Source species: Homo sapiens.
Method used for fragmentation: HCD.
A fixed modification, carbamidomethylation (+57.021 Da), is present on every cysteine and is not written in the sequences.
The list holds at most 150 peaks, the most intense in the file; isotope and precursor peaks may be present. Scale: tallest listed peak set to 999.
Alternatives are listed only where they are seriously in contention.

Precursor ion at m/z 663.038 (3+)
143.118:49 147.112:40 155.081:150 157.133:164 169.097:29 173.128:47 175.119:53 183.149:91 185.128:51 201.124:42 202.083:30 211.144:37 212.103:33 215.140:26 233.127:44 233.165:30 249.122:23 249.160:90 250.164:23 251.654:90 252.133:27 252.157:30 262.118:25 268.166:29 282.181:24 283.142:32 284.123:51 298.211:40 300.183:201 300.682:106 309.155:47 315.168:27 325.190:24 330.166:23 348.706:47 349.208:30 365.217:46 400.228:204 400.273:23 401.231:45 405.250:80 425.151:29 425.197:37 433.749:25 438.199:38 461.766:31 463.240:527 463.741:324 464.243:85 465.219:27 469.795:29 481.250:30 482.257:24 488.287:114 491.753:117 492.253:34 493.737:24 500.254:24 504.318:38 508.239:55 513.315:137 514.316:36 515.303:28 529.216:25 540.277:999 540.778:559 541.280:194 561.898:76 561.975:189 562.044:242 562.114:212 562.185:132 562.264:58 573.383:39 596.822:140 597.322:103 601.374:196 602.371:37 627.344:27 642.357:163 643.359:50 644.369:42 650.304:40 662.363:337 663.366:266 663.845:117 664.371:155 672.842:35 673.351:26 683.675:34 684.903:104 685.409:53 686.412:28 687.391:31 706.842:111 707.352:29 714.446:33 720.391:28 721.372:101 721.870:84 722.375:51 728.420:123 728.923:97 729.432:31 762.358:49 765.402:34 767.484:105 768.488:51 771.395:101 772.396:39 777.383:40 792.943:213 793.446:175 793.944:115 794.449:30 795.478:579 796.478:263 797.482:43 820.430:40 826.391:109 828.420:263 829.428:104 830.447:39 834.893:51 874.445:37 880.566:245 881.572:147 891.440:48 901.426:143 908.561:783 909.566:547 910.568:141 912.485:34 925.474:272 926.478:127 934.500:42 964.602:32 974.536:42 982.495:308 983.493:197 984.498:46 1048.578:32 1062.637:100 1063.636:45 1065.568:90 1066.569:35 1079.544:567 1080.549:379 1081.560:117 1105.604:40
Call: PPLPPPPVLPGPGEELPGAR
Probability: 98%
Modified residues: none; Formula: C93H147N23O25; Explained intensity: 62%; Bond coverage: 11 of 19; Protein: Uncharacterized protein C9orf40 (C9orf40, Q8IXQ3); Measured neutral mass: 1986.092 Da; Residues the ladder does not order: P1-P4, P5-V8, P17-A19
Assignments: 155.08: PG internal, 175.12: y1, 183.15: PL-CO internal, 211.14: PL internal, 212.10: GPG internal, 252.13: PGP internal, 268.17: LPG internal, 284.12: PGE internal, 309.16: PGPG internal, 365.22: LPGP internal, 400.23: y4, 401.23: y4 iso1, 405.25: b4, 438.20: PGPGE internal, 463.24: y9 2+, 463.74: y9 2+ iso1, 464.24: y9 2+ iso2, 488.29: PPPPV internal, 491.75: y10 2+, 492.25: y10 2+ iso1, 504.32: PPPVL internal, 513.32: y5, 514.32: y5 iso1, 540.28: y11 2+, 540.78: y11 2+ iso1, 541.28: y11 2+ iso2, 596.82: y12 2+, 597.32: y12 2+ iso1, 601.37: PPPPVL internal, 642.36: y6, 643.36: y6 iso1, 767.48: a8, 768.49: a8 iso1, 771.40: y7, 772.40: y7 iso1, 795.48: b8, 796.48: b8 iso1, 797.48: b8 iso2, 828.42: y8, 829.43: y8 iso1, 880.57: a9, 881.57: a9 iso1, 908.56: b9, 909.57: b9 iso1, 910.57: b9 iso2, 925.47: y9, 926.48: y9 iso1, 982.50: y10, 983.49: y10 iso1, 984.50: y10 iso2, 1062.64: b11, 1063.64: b11 iso1, 1079.54: y11, 1080.55: y11 iso1, 1081.56: y11 iso2